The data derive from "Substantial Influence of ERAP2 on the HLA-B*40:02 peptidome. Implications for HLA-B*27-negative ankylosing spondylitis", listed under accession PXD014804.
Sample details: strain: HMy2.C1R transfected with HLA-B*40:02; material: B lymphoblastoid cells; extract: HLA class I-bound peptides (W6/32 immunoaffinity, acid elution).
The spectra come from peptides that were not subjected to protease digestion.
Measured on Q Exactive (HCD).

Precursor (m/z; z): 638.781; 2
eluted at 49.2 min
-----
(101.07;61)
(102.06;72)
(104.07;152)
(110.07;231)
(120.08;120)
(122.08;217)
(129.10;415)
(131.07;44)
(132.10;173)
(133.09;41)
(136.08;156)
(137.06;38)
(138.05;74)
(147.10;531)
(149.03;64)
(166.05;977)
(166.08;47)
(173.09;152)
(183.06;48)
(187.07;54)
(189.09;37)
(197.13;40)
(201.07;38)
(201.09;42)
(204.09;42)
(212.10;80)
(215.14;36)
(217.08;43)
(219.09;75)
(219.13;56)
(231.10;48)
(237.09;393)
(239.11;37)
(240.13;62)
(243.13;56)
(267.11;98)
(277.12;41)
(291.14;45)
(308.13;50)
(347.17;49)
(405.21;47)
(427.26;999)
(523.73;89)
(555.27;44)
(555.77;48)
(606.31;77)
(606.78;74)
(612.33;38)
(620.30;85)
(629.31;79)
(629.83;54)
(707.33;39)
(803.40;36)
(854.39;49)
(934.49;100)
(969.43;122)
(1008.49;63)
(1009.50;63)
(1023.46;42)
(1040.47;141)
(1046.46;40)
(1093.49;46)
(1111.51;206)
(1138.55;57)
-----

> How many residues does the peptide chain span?
The peptide has 11 residues.

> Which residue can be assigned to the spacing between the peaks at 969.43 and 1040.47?
The distance between the peaks is 71.04, which fits the residue mass of alanine (A), 71.04.

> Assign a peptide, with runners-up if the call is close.
#1 KEFSQSFDAAM(ox) (99%)

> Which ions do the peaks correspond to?
101.07: Q immonium
102.06: E immonium
120.08: F immonium
166.05: y1
173.09: y2-CH4SO
237.09: y2
240.13: b2-H2O
308.13: y3
405.21: b3
606.78: precursor-CH4SO^2+
620.30: b5
969.43: b8
1040.47: b9
1093.49: b10-H2O
1111.51: b10

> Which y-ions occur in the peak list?
y1, y2 and y3.

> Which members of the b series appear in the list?
b3, b5, b8, b9 and b10.

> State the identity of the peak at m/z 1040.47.
m/z: 1040.47 | Ion: b9 | Description: the first 9 residues (KEFSQSFDA), charge 1+